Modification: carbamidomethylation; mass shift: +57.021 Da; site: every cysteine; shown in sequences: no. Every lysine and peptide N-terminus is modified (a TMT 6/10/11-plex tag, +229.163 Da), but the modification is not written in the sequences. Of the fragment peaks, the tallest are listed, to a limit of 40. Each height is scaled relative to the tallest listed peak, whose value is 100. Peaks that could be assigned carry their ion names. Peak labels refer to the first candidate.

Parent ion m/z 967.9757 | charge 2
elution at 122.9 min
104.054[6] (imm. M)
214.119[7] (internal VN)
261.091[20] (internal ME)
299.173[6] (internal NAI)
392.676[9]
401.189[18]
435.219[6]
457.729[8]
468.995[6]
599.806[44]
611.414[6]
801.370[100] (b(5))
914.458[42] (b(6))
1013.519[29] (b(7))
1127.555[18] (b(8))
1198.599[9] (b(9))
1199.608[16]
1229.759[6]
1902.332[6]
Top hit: NNNNDIVNAIMELTM
Certainty: 0.90
Mass error: -3.7 ppm
Share of listed intensity explained: 65%
Bonds covered: 5 of 14
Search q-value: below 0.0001
Protein's organism: Danio rerio
Precursor neutral mass: 1933.937 Da

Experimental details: Organism: Danio rerio. Experimental condition: material: testis; time: 21 days exposure. Proteolysis: trypsin. The instrument was Q Exactive.